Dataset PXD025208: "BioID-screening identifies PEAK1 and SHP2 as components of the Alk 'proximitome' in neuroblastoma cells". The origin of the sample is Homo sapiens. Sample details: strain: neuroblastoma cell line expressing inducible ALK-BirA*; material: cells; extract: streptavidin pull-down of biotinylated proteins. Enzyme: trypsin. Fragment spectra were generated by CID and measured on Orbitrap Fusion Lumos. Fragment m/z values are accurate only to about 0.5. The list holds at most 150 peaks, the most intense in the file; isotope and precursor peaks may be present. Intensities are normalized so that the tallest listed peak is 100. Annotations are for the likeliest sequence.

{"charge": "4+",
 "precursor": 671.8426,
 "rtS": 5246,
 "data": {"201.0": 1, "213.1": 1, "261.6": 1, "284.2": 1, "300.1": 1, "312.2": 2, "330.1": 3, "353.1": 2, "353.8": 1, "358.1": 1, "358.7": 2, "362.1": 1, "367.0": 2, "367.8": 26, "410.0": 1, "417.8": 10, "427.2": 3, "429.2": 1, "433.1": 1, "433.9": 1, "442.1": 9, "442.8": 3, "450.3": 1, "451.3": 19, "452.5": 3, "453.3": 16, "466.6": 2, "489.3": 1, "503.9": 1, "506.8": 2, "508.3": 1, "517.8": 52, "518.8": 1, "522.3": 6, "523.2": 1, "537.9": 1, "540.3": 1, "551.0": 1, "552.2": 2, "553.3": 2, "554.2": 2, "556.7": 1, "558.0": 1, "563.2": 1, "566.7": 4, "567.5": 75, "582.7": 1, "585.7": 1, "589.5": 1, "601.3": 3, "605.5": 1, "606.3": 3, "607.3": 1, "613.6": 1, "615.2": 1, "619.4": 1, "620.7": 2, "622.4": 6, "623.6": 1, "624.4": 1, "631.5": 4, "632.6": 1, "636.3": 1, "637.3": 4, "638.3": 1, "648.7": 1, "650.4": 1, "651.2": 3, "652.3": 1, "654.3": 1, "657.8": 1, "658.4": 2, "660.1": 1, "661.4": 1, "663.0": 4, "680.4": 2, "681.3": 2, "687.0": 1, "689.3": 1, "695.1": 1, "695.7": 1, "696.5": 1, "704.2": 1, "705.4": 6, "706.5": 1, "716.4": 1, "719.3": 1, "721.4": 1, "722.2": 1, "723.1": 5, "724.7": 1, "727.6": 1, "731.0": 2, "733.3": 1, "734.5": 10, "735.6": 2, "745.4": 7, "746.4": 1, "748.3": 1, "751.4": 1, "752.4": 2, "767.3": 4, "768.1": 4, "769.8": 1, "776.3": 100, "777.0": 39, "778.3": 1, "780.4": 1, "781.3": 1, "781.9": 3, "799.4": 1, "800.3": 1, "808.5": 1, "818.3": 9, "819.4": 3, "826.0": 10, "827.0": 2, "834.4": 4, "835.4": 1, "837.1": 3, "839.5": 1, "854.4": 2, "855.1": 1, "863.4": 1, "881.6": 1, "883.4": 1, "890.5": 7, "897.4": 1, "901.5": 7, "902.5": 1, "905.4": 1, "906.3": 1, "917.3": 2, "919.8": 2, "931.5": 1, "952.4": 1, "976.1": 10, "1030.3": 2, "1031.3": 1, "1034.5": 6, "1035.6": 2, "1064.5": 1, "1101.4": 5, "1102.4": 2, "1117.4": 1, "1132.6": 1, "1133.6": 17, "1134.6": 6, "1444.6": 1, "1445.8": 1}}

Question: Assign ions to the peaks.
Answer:
ion	m/z
y1	451.3
y2	522.3
y3	637.3
y4	734.5
y4(2+)	367.8
y5(2+)	442.1
y11(2+)	776.3
y12(2+)	826.0
y13(2+)	890.5
b3	606.3
b4	705.4
b5	834.4
b5(2+)	417.8
b6(2+)	453.3
b7	1034.5
b7(2+)	517.8
b8	1133.6
b8(2+)	567.5
b11(2+)	723.1
b13(2+)	837.1
b14(2+)	901.5
b15(2+)	976.1
y2 isotope	523.2
b3 isotope	607.3
y3 isotope	638.3
b4 isotope	706.5
y4 isotope	735.6
b5 isotope	835.4
b7 isotope	1035.6
b8 isotope	1134.6

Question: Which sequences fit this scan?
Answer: [+304.2071]-GPFVEAEVPDVDLEC[+45.9877]PDAK[+304.2071] (secure, 99%)

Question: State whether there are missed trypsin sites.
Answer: Missed sites: 0.

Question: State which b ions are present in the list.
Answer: b3, b4, b5, b6, b7, b8, b11, b13, b14 and b15.